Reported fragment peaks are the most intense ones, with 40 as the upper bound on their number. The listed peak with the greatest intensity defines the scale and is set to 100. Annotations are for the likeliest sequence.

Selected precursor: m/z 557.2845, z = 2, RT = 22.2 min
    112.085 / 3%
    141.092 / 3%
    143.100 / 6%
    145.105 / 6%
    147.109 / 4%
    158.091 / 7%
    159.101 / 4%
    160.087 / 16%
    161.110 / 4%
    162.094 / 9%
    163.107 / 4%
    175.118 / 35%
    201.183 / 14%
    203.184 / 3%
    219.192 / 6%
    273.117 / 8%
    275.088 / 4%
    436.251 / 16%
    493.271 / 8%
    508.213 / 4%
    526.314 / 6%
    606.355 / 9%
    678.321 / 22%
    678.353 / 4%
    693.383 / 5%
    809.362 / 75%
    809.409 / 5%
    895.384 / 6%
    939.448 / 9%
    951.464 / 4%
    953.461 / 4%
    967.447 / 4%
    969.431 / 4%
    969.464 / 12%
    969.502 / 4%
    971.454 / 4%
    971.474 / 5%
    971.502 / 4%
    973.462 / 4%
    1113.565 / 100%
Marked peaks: imm R-NH3 = 112.085, y1-NH3 = 158.091, y1 = 175.118, y2-NH3 = 273.117, b1 = 436.251, b2 = 493.271, y4 = 508.213, b3 = 606.355, y6 = 678.321, b4 = 693.383, b6 = 939.448, prec = 1113.565
Peptide: [iTRAQ8plex]-MGLSMDR
Estimated probability: 0.99
PTMs: an iTRAQ 8-plex tag on the N-terminus; Theoretical neutral mass: 1112.5625 Da; Precursor mass error: -7.2 ppm; Matched intensity: 50%; Bond coverage: 5 of 6; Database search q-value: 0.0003; Observed mass: 1112.554 Da

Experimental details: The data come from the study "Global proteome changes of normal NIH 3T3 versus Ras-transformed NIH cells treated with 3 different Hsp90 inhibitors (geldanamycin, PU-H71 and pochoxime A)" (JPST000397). The sample derives from Mus musculus. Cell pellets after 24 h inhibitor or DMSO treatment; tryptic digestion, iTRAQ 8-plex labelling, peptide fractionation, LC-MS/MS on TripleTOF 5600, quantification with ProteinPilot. Experimental condition: material: cultured fibroblast cells; time: 24 h treatment; medium: DMEM with 10% fetal bovine serum; mixed in run: normal NIH-3T3 and Ras-transformed NIH-3T3 cells treated with vehicle (DMSO), geldanamycin, PU-H71 or pochoxime A. Enzymatic digestion was performed using trypsin. Source instrument: TripleTOF 5600.